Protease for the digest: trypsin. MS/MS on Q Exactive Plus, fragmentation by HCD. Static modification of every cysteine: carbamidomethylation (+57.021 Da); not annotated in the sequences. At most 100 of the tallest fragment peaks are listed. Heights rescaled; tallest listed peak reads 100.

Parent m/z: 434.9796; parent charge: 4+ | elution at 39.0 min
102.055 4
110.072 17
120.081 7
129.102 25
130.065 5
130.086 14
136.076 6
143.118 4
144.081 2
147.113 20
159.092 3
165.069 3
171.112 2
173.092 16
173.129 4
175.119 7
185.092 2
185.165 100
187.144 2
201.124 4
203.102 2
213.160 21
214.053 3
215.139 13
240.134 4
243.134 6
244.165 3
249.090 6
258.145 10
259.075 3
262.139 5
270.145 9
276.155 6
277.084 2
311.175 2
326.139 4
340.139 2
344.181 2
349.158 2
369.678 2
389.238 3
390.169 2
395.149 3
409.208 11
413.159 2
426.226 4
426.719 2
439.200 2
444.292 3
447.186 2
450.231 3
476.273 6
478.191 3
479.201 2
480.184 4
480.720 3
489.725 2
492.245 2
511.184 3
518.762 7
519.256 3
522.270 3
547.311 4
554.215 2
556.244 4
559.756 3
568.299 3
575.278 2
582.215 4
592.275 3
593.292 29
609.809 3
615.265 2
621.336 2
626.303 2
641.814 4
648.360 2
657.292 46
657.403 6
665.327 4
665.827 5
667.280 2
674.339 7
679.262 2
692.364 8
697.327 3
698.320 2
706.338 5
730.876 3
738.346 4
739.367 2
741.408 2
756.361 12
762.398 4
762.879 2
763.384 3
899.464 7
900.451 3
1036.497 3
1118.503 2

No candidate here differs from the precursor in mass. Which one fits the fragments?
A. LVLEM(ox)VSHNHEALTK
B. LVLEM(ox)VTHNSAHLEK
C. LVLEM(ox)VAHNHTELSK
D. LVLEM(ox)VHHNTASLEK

It's D: LVLEM(ox)VHHNTASLEK.

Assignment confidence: near certain, 99%
Fragment assignments: 102.055 [E immonium]; 110.072 [H immonium]; 129.102 [y_1-H2O]; 130.065 [y_2-NH3++]; 130.086 [y_1-NH3]; 147.113 [y_1]; 173.092 [TA internal]; 173.129 [SL-CO internal]; 185.165 [a_2]; 201.124 [SL internal]; 213.160 [b_2]; 215.139 [LE-CO internal]; 243.134 [LE internal]; 249.090 [EM(ox)-CO internal]; 258.145 [y_2-H2O]; 259.075 [EM(ox)-H2O internal]; 276.155 [y_2]; 277.084 [EM(ox) internal]; 389.238 [y_3]; 390.169 [LEM(ox) internal]; 450.231 [y_8++]; 476.273 [y_4]; 518.762 [y_9++]; 547.311 [y_5]; 568.299 [y_10++]; 641.814 [y_11++]; 648.360 [y_6]; 665.827 [b_12-H2O++]; 674.339 [y_12-CH4SO++]; 697.327 [y_12-H2O++]; 706.338 [y_12++]; 730.876 [y_13-CH4SO++]; 762.398 [y_7]; 762.879 [y_13++]; 763.384 [y_13++ isotope]; 899.464 [y_8]; 1036.497 [y_9]
Looks chimeric with: LVTM(ox)FDK, charge 2, m/z 435.23; its peaks: 262.139 [y_2]; 409.208 [y_3]; 556.244 [y_4]; 657.292 [y_5]; 756.361 [y_6]